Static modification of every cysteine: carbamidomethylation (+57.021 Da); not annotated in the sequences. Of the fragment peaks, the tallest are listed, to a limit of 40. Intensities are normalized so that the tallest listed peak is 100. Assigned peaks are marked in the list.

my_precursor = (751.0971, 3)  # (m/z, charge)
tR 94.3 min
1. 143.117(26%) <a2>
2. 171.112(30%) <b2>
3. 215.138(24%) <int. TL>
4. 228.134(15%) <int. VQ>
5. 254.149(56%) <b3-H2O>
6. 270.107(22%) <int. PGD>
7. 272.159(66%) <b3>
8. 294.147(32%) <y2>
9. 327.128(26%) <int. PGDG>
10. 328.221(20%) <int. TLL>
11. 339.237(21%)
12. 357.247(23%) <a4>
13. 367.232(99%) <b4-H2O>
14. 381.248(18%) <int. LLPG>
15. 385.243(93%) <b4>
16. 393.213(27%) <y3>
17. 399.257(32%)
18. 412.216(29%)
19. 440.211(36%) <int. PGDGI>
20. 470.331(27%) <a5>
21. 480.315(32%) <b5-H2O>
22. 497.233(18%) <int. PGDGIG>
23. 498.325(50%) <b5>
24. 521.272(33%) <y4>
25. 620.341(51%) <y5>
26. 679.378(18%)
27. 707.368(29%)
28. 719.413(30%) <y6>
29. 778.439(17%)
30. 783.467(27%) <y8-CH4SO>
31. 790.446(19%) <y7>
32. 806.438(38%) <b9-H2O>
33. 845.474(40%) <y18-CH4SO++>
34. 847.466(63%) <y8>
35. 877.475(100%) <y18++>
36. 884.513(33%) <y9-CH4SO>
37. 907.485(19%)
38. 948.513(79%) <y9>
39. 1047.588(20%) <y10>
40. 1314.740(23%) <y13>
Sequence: AVTLLPGDGIGPLVTGAVVQVM[Oxidation]K
ID confidence: 0.99
Mods: oxidation on M22 | Molecular formula: C101H175N25O30S | Calculated monoisotopic mass: 2250.2657 Da | Share of listed intensity explained: 89% | Cleavages seen: 14 of 22 | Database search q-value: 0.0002 | Protein match: Isopropylmalate dehydrogenase-like domain-containing protein (AXG93_1913s1520, A0A176WIK8)

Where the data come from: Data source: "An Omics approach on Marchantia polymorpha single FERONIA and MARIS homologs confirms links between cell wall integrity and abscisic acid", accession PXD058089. Derived from Marchantia polymorpha. Recorded for this sample: run type: fraction series; material: thallus with rhizoids; pooled conditions: Tak-1, Tak-2, Mpfer-1, Mpmri-1; extract: strong cation exchange fractionation; fraction: SCX fraction 6. Digestion of the proteins employed trypsin. These are HCD spectra acquired on Q Exactive Plus.